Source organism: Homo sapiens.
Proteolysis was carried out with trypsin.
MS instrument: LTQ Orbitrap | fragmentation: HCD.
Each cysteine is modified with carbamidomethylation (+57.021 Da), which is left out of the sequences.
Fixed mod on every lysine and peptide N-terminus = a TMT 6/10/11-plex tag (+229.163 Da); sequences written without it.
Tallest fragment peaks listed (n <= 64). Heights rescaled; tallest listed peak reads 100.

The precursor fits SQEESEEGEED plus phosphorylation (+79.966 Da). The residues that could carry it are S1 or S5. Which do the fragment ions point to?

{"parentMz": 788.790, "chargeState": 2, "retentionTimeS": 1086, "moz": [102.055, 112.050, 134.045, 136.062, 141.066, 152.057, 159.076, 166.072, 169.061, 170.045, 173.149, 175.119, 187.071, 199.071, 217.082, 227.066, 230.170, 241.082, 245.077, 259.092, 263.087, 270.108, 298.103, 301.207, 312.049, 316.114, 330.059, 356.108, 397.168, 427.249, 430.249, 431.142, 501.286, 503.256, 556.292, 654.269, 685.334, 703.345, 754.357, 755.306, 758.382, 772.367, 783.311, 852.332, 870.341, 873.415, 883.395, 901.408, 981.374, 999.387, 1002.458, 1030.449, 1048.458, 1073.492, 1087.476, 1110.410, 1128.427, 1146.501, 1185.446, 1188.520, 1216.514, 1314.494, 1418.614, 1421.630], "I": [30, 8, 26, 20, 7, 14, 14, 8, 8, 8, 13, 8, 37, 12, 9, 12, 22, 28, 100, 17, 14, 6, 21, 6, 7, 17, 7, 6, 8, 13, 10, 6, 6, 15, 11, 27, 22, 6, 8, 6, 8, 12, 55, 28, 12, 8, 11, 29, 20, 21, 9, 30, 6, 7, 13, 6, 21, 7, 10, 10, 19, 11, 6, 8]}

The site is S1, and the peptide is written S[Phospho]QEESEEGEED. A fit to b1 at 397.168, b3 at 654.269 and b4 at 783.311 is obtained with S1 and not with S5.

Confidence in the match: 99%
Labelled peaks:
134.045,y1
263.087,y2
397.168,b1
654.269,b3
783.311,b4
870.341,b5
999.387,b6
1128.427,b7
1185.446,b8
1314.494,b9
245.077,y2-H2O
431.142,y4-H2O
427.249,b2-H3PO4
556.292,b3-H3PO4
685.334,b4-H3PO4
772.367,b5-H3PO4
852.332,b5-H2O
901.408,b6-H3PO4
981.374,b6-H2O
1030.449,b7-H3PO4
1110.410,b7-H2O
1087.476,b8-H3PO4
1216.514,b9-H3PO4
159.076,internal EG-CO
169.061,internal EG-H2O
187.071,internal EG
199.071,internal ES-H2O
217.082,internal ES
241.082,internal EE-H2O
259.092,internal EE
298.103,internal EEG-H2O
316.114,internal EEG
102.055,Imm-E
230.170,intact tag